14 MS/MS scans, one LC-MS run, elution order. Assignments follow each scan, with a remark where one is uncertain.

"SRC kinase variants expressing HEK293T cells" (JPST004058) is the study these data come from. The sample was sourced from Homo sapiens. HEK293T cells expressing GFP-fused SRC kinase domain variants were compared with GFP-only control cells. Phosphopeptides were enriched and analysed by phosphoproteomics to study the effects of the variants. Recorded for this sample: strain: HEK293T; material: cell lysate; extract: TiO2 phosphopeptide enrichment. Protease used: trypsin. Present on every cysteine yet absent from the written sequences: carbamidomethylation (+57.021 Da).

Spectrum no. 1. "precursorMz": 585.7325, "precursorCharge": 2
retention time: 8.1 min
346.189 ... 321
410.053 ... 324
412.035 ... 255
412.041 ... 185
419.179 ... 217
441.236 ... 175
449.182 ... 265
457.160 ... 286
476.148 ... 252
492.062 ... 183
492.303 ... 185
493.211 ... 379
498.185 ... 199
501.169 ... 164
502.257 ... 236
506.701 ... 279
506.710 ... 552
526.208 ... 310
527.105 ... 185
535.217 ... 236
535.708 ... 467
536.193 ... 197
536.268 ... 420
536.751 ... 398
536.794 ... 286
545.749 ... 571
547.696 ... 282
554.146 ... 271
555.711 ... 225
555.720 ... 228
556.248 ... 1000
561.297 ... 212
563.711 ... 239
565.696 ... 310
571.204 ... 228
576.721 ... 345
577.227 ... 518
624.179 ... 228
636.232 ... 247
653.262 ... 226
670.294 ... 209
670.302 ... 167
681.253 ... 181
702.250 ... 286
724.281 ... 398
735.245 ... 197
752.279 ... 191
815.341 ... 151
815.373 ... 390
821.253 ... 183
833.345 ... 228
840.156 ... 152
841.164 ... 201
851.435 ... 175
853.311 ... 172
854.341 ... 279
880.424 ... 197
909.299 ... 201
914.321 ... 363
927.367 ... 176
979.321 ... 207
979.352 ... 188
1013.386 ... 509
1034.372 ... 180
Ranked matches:
  TGVY(ph)NHEDR 98%
Mods: phosphorylation on Y4 | Theoretical neutral mass: 1169.4503 Da | Precursor error: +0.2 ppm | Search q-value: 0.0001
Fragment annotation:
| m/z | ion |
|---|---|
| 457.160 | y6++ |
| 498.185 | y7-NH3++ |
| 501.169 | b4 |
| 506.701 | y7++ |
| 526.208 | y8-H2O++ |
| 535.217 | y8++ |
| 536.751 | precursor-H3PO4++ |
| 556.248 | y4 |
| 576.721 | precursor-H2O++ |
| 577.227 | precursor-NH3++ |
| 624.179 | internal Y(ph)NHE |
| 653.262 | y5-NH3 |
| 670.294 | y5 |
| 724.281 | a6 |
| 735.245 | b6-NH3 |
| 752.279 | b6 |
| 979.321 | b8-NH3 |

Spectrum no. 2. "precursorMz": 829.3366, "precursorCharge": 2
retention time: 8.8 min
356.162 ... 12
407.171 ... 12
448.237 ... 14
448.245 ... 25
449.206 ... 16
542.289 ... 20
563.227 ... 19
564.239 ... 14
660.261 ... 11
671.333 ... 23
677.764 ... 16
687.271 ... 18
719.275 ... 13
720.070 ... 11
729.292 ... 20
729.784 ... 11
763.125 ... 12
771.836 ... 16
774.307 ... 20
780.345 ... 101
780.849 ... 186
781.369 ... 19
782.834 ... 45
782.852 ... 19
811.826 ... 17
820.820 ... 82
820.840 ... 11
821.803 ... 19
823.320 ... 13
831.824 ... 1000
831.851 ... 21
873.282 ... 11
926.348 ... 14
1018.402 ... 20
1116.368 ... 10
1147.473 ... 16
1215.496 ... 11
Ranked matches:
  AENKVENET(ph)DEGDK 90%
Mods: phosphorylation on T9 | Theoretical neutral mass: 1656.6516 Da | Precursor error: +4.2 ppm | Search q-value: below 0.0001
Fragment annotation:
| m/z | ion |
|---|---|
| 542.289 | b5 |
| 563.227 | y5 |
| 671.333 | b6 |
| 729.292 | y12++ |
| 780.345 | precursor-H3PO4++ |
| 780.849 | precursor-H3PO4++ isotope |
| 820.820 | precursor-NH3++ |
| 873.282 | y7 |
| 1116.368 | y9 |

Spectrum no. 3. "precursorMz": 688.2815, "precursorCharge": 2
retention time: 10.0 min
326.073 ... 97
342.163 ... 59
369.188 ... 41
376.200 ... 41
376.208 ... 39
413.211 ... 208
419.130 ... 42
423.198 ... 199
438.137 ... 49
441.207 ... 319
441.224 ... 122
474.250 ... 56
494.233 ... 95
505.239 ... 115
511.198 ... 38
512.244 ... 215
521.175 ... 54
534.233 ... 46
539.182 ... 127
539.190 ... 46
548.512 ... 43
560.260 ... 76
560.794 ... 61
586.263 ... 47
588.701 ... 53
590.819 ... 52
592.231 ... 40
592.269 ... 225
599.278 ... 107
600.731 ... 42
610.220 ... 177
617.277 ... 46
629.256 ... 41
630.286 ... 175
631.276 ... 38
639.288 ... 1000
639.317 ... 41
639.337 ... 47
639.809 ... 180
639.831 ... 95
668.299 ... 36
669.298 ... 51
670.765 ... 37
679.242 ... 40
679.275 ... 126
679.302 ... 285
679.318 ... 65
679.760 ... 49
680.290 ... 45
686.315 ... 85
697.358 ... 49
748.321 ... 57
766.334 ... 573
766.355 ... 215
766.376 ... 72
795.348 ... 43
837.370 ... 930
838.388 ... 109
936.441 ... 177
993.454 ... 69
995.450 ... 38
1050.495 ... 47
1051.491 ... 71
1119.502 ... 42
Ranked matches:
  TGS(ph)GGVASSSESNR 90%
  T(ph)GSGGVASSSESNR 10%
Mods: phosphorylation on S3 | Theoretical neutral mass: 1374.5413 Da | Precursor error: +5.2 ppm | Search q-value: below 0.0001
Fragment annotation, taking the likeliest candidate:
| m/z | ion |
|---|---|
| 326.073 | b3 |
| 376.200 | y3 |
| 441.207 | b6-H3PO4 |
| 505.239 | y4 |
| 512.244 | b7-H3PO4 |
| 521.175 | b6-H2O |
| 539.190 | b6 |
| 560.260 | y12-H3PO4++ |
| 592.269 | y5 |
| 599.278 | b8-H3PO4 |
| 600.731 | y12-NH3++ |
| 610.220 | b7 |
| 639.288 | precursor-H3PO4++ |
| 679.242 | b8-H2O |
| 679.275 | precursor-H2O++ |
| 679.302 | y6 |
| 679.760 | precursor-NH3++ |
| 686.315 | b9-H3PO4 |
| 748.321 | y7-H2O |
| 766.334 | y7 |
| 837.370 | y8 |
| 936.441 | y9 |
| 993.454 | y10 |
| 1050.495 | y11 |
| 1119.502 | y12-H3PO4 |

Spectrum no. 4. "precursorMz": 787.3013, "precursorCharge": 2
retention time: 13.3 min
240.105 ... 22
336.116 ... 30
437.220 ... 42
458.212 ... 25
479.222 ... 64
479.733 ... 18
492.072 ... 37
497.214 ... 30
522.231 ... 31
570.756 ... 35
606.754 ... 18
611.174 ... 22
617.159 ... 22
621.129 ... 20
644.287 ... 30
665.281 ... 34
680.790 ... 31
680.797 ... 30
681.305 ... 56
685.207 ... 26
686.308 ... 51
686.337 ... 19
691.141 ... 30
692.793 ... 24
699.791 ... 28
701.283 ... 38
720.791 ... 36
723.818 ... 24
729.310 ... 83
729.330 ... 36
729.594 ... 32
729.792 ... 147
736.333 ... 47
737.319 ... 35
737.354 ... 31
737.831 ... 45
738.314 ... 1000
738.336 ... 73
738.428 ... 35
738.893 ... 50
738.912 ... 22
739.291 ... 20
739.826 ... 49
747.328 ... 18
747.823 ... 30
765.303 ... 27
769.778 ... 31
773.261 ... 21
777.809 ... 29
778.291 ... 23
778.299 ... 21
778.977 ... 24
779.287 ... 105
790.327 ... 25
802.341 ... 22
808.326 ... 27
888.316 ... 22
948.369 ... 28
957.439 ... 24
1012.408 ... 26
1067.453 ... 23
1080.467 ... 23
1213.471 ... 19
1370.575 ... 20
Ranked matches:
  DGYGGS(ph)RDSYSSSR 85%
Mods: phosphorylation on S6 | Theoretical neutral mass: 1572.5842 Da | Precursor error: +2.4 ppm | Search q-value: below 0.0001
Fragment annotation:
| m/z | ion |
|---|---|
| 336.116 | b3 |
| 479.222 | y8++ |
| 522.231 | internal RDSY |
| 570.756 | y11-H3PO4++ |
| 617.159 | b6 |
| 680.797 | y13-H3PO4++ |
| 686.308 | y6 |
| 701.283 | y12++ |
| 729.792 | y13++ |
| 738.314 | precursor-H3PO4++ |
| 773.261 | b7 |
| 778.291 | precursor-H2O++ |
| 957.439 | y8 |

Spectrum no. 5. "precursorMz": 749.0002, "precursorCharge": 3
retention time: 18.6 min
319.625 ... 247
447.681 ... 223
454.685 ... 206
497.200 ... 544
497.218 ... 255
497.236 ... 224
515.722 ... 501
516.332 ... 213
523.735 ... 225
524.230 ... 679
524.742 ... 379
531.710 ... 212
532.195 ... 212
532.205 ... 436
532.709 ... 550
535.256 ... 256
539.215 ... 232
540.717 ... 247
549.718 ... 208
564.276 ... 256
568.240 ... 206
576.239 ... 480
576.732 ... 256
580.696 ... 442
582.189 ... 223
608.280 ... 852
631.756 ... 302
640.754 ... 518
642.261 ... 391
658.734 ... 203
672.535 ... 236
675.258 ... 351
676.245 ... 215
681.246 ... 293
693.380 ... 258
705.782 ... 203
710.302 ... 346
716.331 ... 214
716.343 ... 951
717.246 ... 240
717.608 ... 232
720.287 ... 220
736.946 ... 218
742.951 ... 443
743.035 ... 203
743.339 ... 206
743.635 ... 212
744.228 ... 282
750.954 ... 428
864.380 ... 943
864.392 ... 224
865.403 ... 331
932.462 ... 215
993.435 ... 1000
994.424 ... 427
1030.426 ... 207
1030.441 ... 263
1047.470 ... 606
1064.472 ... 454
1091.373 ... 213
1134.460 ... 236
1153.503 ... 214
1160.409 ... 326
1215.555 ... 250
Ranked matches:
  TPADRGPS(ph)PAPAPAAS(ph)PQPGSR 30%
  T(ph)PADRGPSPAPAPAAS(ph)PQPGSR 30%
Fragment annotation, taking the likeliest candidate:
| m/z | ion |
|---|---|
| 515.722 | b10++ |
| 524.230 | y10++ |
| 608.280 | y12++ |
| 716.343 | precursor-H3PO4+++ |
| 932.462 | b10-H3PO4 |
| 1030.441 | b10 |
| 1047.470 | y10 |
| 1215.555 | y12 |

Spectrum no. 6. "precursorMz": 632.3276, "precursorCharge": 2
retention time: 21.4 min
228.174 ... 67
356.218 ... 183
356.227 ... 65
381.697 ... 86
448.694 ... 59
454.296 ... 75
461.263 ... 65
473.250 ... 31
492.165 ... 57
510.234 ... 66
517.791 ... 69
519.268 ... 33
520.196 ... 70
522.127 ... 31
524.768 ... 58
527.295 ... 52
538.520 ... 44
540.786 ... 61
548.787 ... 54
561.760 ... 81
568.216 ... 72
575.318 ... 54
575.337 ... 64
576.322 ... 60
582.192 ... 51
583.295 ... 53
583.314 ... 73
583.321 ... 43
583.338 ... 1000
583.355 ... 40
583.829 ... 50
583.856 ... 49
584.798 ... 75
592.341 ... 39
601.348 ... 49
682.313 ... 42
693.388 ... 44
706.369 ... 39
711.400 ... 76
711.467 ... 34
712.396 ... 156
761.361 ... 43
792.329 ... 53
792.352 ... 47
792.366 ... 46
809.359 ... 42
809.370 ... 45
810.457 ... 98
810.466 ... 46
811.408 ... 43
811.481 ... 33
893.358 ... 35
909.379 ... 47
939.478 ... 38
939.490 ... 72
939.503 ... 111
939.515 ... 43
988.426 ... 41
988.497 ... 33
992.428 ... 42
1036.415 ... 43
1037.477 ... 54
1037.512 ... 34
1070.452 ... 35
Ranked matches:
  LLEVQGS(ph)RPGK 90%
Mods: phosphorylation on S7 | Theoretical neutral mass: 1262.6384 Da | Precursor error: +1.8 ppm | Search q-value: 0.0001
Fragment annotation:
| m/z | ion |
|---|---|
| 356.218 | b3 |
| 510.234 | y9-H2O++ |
| 583.338 | b5 |
| 711.400 | y7-H3PO4 |
| 792.329 | y7-NH3 |
| 809.370 | y7 |
| 810.457 | y8-H3PO4 |
| 939.503 | y9-H3PO4 |
| 1037.477 | y9 |

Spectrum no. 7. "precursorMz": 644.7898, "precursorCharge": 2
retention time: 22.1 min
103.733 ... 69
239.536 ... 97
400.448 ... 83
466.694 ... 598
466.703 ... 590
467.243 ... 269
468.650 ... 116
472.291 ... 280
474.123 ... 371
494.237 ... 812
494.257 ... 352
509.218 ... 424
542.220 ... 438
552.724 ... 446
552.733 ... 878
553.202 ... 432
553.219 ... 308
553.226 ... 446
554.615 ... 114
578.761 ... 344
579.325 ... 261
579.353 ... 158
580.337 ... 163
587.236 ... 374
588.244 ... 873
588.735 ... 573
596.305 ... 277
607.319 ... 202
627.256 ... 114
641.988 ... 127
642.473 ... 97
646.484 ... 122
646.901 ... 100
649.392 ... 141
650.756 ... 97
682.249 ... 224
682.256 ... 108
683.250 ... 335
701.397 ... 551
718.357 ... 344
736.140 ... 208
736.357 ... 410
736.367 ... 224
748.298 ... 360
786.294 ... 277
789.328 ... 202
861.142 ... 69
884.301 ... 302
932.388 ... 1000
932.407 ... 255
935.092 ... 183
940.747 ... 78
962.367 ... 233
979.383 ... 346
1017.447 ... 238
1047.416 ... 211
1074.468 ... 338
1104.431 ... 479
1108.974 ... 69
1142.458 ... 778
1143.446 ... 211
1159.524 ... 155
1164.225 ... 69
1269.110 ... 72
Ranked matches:
  LAGDHIEY(ph)YK 70%
  LAGDHIEYY(ph)K 20%
Fragment annotation, taking the likeliest candidate:
| m/z | ion |
|---|---|
| 466.703 | y6++ |
| 494.237 | b5 |
| 552.724 | y8++ |
| 553.202 | y3 |
| 579.325 | a6 |
| 588.244 | y9++ |
| 607.319 | b6 |
| 682.249 | y4 |
| 718.357 | b7-H2O |
| 736.367 | b7 |
| 932.388 | y6 |
| 979.383 | b8 |
| 1047.416 | y7 |
| 1104.431 | y8 |
| 1142.458 | b9 |

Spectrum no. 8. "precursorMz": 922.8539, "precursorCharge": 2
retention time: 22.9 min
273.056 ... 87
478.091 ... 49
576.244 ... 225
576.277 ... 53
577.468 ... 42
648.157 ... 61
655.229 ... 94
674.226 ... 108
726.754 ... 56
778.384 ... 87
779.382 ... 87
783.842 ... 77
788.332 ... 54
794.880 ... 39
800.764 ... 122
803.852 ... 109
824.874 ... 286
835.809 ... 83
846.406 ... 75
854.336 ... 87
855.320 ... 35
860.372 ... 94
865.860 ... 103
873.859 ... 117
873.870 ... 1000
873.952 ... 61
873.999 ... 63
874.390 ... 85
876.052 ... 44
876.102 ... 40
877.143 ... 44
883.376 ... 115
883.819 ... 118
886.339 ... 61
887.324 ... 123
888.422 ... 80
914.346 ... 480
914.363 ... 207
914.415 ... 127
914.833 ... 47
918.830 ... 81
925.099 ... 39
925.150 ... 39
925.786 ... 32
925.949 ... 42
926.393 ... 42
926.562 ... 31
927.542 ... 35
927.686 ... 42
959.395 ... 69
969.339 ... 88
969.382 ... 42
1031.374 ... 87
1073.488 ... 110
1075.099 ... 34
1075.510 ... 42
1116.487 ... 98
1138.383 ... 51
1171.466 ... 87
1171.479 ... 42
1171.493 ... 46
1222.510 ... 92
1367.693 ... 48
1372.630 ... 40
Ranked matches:
  HTGPNS(ph)PDT(ph)ANDGFVR 80%
  HT(ph)GPNSPDT(ph)ANDGFVR 10%
Fragment annotation, taking the likeliest candidate:
| m/z | ion |
|---|---|
| 576.244 | b6-H3PO4 |
| 576.277 | y5-NH3 |
| 674.226 | b6 |
| 726.754 | y12++ |
| 778.384 | y7 |
| 779.382 | y7 isotope |
| 788.332 | b8-H3PO4 |
| 835.809 | b15++ |
| 854.336 | y15++ |
| 873.870 | precursor-H3PO4++ |
| 914.346 | precursor-NH3++ |
| 959.395 | y8 |
| 969.339 | b9-H3PO4 |
| 1073.488 | y10-H3PO4 |
| 1171.479 | y10 |

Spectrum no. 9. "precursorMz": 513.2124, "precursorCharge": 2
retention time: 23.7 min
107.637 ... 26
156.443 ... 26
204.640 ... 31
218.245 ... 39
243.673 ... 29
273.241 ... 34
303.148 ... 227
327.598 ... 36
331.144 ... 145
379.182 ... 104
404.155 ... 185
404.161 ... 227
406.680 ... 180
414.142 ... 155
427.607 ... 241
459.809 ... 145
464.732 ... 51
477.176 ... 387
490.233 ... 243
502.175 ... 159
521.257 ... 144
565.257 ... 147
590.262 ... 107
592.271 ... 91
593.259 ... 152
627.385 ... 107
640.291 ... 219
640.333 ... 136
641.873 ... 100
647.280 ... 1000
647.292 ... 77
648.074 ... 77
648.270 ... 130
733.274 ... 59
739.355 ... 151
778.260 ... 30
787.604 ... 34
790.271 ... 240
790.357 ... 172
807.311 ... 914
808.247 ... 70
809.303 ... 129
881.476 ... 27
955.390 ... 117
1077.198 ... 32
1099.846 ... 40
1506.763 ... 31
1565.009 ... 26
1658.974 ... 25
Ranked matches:
  AFCGIY(ph)SK 99%
Mods: phosphorylation on Y6 | Theoretical neutral mass: 1024.4089 Da | Precursor error: +1.3 ppm | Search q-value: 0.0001
Fragment annotation:
| m/z | ion |
|---|---|
| 331.144 | internal CGI |
| 404.161 | y6++ |
| 414.142 | internal GIY(ph) |
| 477.176 | y3 |
| 590.262 | y4 |
| 647.280 | y5 |
| 807.311 | y6 |

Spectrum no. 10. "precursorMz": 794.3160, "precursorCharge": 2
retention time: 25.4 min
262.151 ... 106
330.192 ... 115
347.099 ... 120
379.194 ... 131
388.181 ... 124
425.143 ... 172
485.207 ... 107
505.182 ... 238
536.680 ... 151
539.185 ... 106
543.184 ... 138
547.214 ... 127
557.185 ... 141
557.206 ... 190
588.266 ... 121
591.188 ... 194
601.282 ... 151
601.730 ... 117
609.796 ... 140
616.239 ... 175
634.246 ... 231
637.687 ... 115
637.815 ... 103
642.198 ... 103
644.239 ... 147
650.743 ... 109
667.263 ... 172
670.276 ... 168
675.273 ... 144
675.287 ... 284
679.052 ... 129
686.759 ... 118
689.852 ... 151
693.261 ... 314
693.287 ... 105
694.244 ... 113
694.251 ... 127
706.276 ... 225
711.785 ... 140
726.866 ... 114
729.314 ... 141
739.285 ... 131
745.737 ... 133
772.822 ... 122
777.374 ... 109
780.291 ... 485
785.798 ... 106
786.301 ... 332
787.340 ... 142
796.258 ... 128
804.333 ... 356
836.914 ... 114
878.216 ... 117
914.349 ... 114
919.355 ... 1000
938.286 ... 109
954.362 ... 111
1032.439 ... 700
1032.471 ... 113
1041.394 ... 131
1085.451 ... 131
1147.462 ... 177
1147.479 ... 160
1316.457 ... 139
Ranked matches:
  SLADCNFSY(ph)TSSR 85%
  SLADCNFSYTS(ph)SR 5%
Mods: phosphorylation on Y9 | Theoretical neutral mass: 1586.6072 Da | Precursor error: +6.4 ppm | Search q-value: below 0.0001
Fragment annotation, taking the likeliest candidate:
| m/z | ion |
|---|---|
| 262.151 | y2 |
| 547.214 | b5 |
| 644.239 | b6-NH3 |
| 693.261 | y5 |
| 694.251 | y11++ |
| 780.291 | y6 |
| 785.798 | precursor-NH3++ |
| 1041.394 | y8 |
| 1316.457 | y10 |

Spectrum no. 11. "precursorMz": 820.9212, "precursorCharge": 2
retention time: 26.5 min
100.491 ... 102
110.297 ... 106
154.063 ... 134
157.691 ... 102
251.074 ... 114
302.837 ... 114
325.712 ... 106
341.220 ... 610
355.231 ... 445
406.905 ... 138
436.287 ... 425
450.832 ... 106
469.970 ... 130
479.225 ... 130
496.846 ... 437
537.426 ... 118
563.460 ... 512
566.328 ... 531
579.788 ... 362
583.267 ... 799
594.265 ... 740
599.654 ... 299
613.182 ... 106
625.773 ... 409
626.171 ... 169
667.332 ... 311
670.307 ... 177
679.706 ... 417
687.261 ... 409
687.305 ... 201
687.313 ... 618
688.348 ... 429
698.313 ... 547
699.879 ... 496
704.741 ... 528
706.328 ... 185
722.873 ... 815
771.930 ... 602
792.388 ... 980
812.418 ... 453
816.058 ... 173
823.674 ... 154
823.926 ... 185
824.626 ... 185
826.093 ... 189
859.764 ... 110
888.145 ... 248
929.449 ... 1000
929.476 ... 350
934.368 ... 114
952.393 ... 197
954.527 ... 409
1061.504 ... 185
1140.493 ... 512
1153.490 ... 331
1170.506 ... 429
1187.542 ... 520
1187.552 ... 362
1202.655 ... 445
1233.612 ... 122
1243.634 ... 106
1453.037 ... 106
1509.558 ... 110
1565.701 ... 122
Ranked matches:
  IVQIEENKPY(ph)SLK 85%
Mods: phosphorylation on Y10 | Theoretical neutral mass: 1639.8222 Da | Precursor error: +3.4 ppm | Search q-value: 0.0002
Fragment annotation:
| m/z | ion |
|---|---|
| 341.220 | b3 |
| 436.287 | b4-H2O |
| 594.265 | y9++ |
| 687.313 | y5 |
| 706.328 | y11-NH3++ |
| 771.930 | precursor-H3PO4++ |
| 929.449 | y7 |
| 954.527 | b8 |
| 1170.506 | y9-NH3 |
| 1187.542 | y9 |

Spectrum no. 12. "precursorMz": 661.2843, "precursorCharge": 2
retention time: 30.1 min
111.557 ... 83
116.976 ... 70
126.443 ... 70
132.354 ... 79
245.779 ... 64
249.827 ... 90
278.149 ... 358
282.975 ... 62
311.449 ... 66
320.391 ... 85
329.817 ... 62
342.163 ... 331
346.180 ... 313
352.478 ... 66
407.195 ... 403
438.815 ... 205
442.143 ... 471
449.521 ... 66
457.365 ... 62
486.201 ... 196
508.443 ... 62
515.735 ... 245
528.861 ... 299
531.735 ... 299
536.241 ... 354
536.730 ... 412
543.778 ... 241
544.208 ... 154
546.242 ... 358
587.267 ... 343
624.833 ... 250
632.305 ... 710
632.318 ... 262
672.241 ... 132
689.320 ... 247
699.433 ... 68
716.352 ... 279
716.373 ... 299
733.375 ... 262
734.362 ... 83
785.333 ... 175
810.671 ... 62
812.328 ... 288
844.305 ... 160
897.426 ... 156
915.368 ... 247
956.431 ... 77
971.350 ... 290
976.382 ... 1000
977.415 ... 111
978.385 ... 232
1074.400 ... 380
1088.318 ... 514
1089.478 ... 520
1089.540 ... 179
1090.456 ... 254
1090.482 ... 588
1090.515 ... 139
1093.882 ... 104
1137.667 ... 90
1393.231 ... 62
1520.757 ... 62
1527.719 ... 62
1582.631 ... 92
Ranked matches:
  TMLY(ph)TPQEMK 99%
Mods: phosphorylation on Y4 | Theoretical neutral mass: 1320.5495 Da | Precursor error: +3.4 ppm | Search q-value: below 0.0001
Fragment annotation:
| m/z | ion |
|---|---|
| 278.149 | y2 |
| 346.180 | b3 |
| 407.195 | y3 |
| 486.201 | internal PQEM |
| 536.730 | y8-NH3++ |
| 632.305 | y5 |
| 672.241 | b5-H2O |
| 915.368 | b7 |
| 976.382 | y7 |
| 1089.478 | y8 |
| 1090.482 | y8 isotope |

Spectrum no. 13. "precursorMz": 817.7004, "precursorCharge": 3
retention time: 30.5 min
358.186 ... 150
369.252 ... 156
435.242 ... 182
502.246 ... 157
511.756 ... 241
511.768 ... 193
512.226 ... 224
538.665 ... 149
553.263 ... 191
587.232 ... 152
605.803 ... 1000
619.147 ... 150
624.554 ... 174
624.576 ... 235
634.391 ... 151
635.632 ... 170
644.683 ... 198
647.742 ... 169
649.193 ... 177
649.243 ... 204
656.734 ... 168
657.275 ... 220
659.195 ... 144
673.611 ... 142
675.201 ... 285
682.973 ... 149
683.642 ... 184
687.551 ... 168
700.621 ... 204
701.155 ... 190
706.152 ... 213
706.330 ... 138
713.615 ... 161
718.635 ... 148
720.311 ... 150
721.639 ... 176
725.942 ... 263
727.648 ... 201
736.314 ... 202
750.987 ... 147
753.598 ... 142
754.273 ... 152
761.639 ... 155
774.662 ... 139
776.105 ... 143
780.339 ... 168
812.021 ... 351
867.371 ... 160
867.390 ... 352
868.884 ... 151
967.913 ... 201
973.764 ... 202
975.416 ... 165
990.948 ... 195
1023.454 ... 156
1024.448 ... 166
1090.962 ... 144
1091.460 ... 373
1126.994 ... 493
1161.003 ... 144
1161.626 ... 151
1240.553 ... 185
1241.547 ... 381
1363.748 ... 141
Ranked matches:
  ISATEDTPEAEGEVPELY(ph)HQR 55%
Fragment annotation:
| m/z | ion |
|---|---|
| 502.246 | b5 |
| 750.987 | y19+++ |
| 812.021 | precursor-NH3+++ |
| 867.371 | y14++ |
| 975.416 | y16++ |
| 1161.003 | y20-NH3++ |

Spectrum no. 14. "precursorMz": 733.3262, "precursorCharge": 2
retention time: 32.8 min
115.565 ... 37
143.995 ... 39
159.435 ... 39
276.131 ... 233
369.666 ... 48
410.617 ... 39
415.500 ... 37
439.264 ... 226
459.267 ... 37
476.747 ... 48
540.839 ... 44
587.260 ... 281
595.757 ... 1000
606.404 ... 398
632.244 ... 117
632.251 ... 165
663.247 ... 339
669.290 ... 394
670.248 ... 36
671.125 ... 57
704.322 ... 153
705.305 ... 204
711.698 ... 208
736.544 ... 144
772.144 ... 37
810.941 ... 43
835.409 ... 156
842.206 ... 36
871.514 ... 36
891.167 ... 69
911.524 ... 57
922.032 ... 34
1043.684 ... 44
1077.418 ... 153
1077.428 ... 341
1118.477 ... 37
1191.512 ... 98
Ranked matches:
  AGFLY(ph)TGEGDTVR 85%
Mods: phosphorylation on Y5 | Theoretical neutral mass: 1464.6286 Da | Precursor error: +6.3 ppm | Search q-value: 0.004
Fragment annotation:
| m/z | ion |
|---|---|
| 276.131 | b3 |
| 595.757 | y10++ |
| 632.251 | b5 |
| 669.290 | y11++ |
| 1077.428 | y9 |